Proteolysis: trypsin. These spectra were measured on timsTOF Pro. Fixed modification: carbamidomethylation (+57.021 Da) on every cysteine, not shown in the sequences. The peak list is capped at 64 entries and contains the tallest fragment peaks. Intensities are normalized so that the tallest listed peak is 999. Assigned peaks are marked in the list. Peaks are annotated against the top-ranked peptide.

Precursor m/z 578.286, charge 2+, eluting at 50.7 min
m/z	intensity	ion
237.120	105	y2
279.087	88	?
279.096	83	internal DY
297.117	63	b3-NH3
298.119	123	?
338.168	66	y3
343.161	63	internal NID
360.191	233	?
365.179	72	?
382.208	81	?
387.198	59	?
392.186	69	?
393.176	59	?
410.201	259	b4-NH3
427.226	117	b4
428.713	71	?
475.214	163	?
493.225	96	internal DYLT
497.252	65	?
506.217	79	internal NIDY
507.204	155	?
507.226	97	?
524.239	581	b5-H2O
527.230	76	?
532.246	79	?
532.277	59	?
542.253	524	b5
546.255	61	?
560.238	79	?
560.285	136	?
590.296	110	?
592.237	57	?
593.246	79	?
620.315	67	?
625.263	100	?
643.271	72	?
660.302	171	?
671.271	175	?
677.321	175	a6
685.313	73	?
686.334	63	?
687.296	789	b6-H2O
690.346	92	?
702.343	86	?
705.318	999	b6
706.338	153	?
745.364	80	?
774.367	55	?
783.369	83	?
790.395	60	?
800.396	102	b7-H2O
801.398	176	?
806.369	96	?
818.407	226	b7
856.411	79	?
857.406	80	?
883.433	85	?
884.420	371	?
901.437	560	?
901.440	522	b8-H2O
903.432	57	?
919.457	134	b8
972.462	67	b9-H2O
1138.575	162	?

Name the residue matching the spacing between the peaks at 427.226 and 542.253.
The difference is 115.027, which corresponds to aspartate (D), residue mass 115.027.

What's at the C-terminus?
Phenylalanine, i.e. F.

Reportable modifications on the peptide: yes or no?
Nope.

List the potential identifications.
#1 QANIDYLTAF | 99%

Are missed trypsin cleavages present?
It has none.

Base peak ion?
The peak at m/z 705.318 is b6: the first 6 residues (QANIDY), charge 1+.

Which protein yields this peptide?
S-layer protein (rsaA, P35828), residues 166 to 175.

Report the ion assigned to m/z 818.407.
m/z: 818.407 | Ion: b7 | Description: the first 7 residues (QANIDYL), charge 1+